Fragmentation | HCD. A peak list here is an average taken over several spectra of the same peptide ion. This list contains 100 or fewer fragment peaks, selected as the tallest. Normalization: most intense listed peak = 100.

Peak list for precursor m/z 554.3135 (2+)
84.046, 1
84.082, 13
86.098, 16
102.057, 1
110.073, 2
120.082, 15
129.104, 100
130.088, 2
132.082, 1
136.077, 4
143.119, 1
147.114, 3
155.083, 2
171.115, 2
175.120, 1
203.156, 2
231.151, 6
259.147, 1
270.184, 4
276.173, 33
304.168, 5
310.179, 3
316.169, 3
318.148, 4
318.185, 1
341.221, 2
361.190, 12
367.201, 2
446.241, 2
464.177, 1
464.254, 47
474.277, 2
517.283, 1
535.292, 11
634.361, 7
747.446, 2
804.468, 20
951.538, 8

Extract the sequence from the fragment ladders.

From precursor m/z 554.3135 and charge 2+, the neutral mass comes to 1106.612 Da.

y ladder (C-terminus first), start = water + proton (19.018):
y1 147.114: +128.096 = K
y2 310.179: +163.065 = Y
y3 367.201: +57.022 = G
y4 464.254: +97.053 = P
y5 535.292: +71.038 = A
y6 634.361: +99.069 = V
y7 747.446: +113.085 = L/I
y8 804.468: +57.022 = G
y9 951.538: +147.070 = F
Gap from the last y ion to MH+: 156.08 = possibly R, or G + V (order not shown)

b ions in order from the N-terminus, measured from a proton (1.007):
b2 304.168: +303.161 = possibly F + R (order not shown)
b3 361.190: +57.022 = G
b4 474.277: +113.087 = L/I

That gives [gap 156.08]FGLVAPGYK; these steps do not settle the rest. I and L are not distinguished.

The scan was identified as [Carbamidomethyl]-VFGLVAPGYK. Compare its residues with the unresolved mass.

156.08: [Carbamidomethyl]-V, 156.090 by calculation
Whole peptide: calculated 1106.612 Da, measured 1106.612.

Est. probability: 99%
Identified fragments:
ion	m/z
y1	147.114
y2	310.179
y3	367.201
y4	464.254
y5	535.292
y6	634.361
y7	747.446
y8	804.468
y9	951.538
b2	304.168
b3	361.190
b4	474.277
y1-NH3	130.088
y4-H2O	446.241
a1	129.104
a2	276.173
int(GL-CO)	143.119
int(PG)	155.083
int(GL)	171.115
int(GLV)	270.184
int(PGY)	318.148
int(FGL)	318.185
int(GLVA)	341.221
immonium K-NH3	84.082
immonium L/I	86.098
immonium F	120.082
immonium Y	136.077